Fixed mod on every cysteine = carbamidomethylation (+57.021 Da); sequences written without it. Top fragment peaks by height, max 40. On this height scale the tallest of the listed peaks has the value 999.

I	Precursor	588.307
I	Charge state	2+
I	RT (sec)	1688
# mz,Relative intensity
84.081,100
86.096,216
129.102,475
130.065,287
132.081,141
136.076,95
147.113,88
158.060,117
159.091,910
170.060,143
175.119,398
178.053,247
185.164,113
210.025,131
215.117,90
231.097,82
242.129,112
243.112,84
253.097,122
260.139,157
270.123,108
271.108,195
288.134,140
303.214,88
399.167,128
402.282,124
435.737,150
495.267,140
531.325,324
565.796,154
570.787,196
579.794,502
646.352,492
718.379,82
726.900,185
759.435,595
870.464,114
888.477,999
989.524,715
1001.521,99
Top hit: WTELDEVKR - 99%
Modified residues: none
Monoisotopic mass: 1174.5982 Da
Cleavages seen: 8 of 8
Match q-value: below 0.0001
Neutral mass: 1174.599 Da
Order not fixed by the main ion series: none
Interpreted peaks:
- y1, 175.119
- y2, 303.214
- y3, 402.282
- y4, 531.325
- y5, 646.352
- y6, 759.435
- y7, 888.477
- y8, 989.524
- y8²⁺, 495.267
- b2, 288.134
- y7-H2O, 870.464
- y7-H2O²⁺, 435.737
- b2-H2O, 270.123
- b3-H2O, 399.167
- a2, 260.139
- precursor-NH3²⁺, 579.794
- internal TE, 231.097
- imm(K-NH3), 84.081
- imm(L/I), 86.096
- imm(W), 159.091

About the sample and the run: Sample organism: Mus musculus. Conditions of this sample: material: keratinocytes; genotype: Cre-inducible TurboID-MAP3K1 transgenic. The protease here was trypsin. Instrument: Orbitrap Eclipse (fragmentation by HCD).